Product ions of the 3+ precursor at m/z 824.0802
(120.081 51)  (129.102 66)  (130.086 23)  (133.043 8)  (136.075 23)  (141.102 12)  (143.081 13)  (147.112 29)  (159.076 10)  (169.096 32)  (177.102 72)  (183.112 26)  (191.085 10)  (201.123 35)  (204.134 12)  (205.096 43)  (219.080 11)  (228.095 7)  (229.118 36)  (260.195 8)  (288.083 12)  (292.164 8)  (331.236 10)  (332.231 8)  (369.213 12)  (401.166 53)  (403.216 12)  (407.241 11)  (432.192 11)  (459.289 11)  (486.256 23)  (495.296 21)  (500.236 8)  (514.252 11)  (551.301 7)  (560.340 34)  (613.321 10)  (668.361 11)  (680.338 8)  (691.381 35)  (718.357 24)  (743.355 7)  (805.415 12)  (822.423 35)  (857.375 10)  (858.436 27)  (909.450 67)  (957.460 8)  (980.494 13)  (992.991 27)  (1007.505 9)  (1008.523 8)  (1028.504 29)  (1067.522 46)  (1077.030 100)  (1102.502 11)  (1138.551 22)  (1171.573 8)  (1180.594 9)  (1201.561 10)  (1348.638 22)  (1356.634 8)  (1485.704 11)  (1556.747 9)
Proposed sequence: GFIPASLVEAHFVEDFTDYKGK (0.99)
Chemical formula: C116H168N26O34
Monoisotopic mass: 2469.2216 Da
Precursor error: -1.2 ppm
Explained intensity: 46%
Protein match: Small ribosomal subunit protein bS1 homolog (ypfD, P38494)
Position in protein: 125-146
Organism: Bacillus subtilis
Measured neutral mass: 2469.219 Da
Fragment annotation:
147.11  y1
204.13  y2
332.23  y3
495.30  y4
858.44  y7
1102.50  y9
1201.56  y10
1348.64  y11
1485.70  y12
743.36  y12++
1556.75  y13
992.99  y17++
1028.50  y18++
1077.03  y19++
718.36  y19+++
205.10  b2
129.10  y1-H2O
130.09  y1-NH3
177.10  a2
369.21  IPAS internal
120.08  imm. F
136.08  imm. Y

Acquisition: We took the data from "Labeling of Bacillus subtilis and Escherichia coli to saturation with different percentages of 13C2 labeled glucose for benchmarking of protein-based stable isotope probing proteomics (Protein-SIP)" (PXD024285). The study's record names Escherichia coli and Bacillus subtilis subsp. subtilis 6051-HGW. Sample conditions: strain: ATCC 6051; material: cells; medium: Bacillus minimal medium with glucose; treatment: glucose-2-13C labeling; dose: 0% 13C2 glucose (natural abundance). Digestion protease: trypsin. For these measurements the instrument was Q Exactive Plus and fragmentation was done by HCD.